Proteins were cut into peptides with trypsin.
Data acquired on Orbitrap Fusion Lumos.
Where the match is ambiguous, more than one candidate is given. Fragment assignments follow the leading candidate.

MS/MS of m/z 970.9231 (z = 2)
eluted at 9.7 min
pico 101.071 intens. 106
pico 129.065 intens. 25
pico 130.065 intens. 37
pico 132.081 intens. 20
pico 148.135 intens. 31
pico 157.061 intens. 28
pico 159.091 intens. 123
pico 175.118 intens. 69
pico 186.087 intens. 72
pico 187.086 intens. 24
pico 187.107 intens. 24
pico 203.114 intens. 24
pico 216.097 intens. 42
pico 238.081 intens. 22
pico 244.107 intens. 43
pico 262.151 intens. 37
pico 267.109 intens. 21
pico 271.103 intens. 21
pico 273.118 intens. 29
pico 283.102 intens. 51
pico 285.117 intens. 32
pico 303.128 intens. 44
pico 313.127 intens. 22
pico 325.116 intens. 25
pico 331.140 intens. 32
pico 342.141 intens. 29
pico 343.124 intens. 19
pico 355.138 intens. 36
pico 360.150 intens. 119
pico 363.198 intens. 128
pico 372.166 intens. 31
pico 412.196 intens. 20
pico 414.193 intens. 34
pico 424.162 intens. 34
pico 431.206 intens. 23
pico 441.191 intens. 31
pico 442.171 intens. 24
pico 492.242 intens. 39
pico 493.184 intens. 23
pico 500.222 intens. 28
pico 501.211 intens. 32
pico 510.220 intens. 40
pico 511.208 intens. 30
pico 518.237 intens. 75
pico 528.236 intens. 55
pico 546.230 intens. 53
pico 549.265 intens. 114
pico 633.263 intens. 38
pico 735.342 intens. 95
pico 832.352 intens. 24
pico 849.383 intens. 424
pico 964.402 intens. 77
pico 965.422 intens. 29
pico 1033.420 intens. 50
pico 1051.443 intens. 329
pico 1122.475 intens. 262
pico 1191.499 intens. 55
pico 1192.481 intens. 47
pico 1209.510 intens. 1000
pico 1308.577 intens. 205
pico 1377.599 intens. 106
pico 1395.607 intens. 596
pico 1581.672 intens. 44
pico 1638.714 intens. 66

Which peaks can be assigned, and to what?
175.118 = y1, 262.151 = y2, 363.198 = y3, 492.242 = y4, 549.265 = y5, 735.342 = y6, 849.383 = y7, 964.402 = y8, 1051.443 = y9, 1122.475 = y10, 1209.510 = y11, 1308.577 = y12, 1395.607 = y13, 1581.672 = y14, 1638.714 = y15, 303.128 = b3, 360.150 = b4, 546.230 = b5, 633.263 = b6, 832.352 = y7-17, 1033.420 = y9-18, 1191.499 = y11-18, 1192.481 = y11-17, 1377.599 = y13-18, 157.061 = b2-18, 285.117 = b3-18, 342.141 = b4-18, 343.124 = b4-17, 518.237 = a5, 186.087 = internal-QG, 187.107 = internal-SV, 216.097 = internal-SQ, 244.107 = internal-GW, 273.118 = internal-SQG, 313.127 = internal-GWS-18, 331.140 = internal-GWS, 372.166 = internal-QGW, 101.071 = imm(Q), 159.091 = imm(W)

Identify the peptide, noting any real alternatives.
SSQGWSVSASDNWGETSR [99%]

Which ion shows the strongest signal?
The annotation at m/z 1209.510 is y11, which stands for the last 11 residues (SASDNWGETSR), charge 1+.